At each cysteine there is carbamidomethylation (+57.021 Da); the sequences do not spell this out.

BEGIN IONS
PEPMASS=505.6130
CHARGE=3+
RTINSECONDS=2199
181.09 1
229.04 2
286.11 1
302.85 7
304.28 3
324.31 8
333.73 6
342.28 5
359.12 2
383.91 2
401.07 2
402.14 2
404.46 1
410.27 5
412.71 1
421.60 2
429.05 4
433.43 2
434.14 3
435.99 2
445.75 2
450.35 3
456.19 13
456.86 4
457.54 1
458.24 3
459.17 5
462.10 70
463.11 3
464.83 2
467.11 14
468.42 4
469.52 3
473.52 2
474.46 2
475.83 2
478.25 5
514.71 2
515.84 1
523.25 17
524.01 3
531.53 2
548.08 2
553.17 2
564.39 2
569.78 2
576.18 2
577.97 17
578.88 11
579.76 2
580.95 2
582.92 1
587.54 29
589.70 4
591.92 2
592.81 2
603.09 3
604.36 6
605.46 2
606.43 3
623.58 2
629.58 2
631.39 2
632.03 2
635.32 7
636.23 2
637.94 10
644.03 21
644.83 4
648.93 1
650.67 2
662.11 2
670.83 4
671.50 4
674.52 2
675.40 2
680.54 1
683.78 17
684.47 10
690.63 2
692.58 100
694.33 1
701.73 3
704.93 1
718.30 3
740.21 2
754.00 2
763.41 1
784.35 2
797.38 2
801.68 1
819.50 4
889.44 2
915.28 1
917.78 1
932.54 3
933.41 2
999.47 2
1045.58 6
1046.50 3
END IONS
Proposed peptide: MPLKLLTNHYER, 99%
Theoretical neutral mass: 1513.8075 Da
Error: +6.4 ppm
Matched intensity: 60%
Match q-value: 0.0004
Measured neutral mass: 1513.817 Da
Ion assignments:
229.04	b2
304.28	y2
324.31	b3-H2O
342.28	b3
410.27	y6^2
456.19	b8^2 or y11-H2O^3
462.10	y11^3
467.11	y7^2 or y3
523.25	y8^2
587.54	y9^2
604.36	y4
605.46	y4 isotope
606.43	b10^2
644.03	y10^2
683.78	y11-H2O^2 or y11-NH3^2
692.58	y11^2
718.30	y5
819.50	y6
932.54	y7
933.41	y7 isotope
1045.58	y8
1046.50	y8 isotope

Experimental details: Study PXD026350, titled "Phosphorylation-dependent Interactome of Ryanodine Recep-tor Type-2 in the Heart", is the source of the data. The biological material was derived from Mus musculus. The study maps proteins that bind the cardiac ryanodine receptor RyR2 in mouse ventricles and asks how phosphorylation at serine 2814 changes these interactions. Wild-type ventricular lysates were pulled down with anti-RyR2 antibody, IgG isotype control or beads only. Parallel anti-RyR2 pull-downs were done from wild-type, S2814A (non-phosphorylatable) and S2814D (phosphomimetic) knock-in mice. Sample details: material: heart ventricle lysate. Protein cleavage by trypsin. Fragment spectra were generated by CID and measured on LTQ Orbitrap Discovery. The fragment scans are low resolution (about ±0.5 m/z).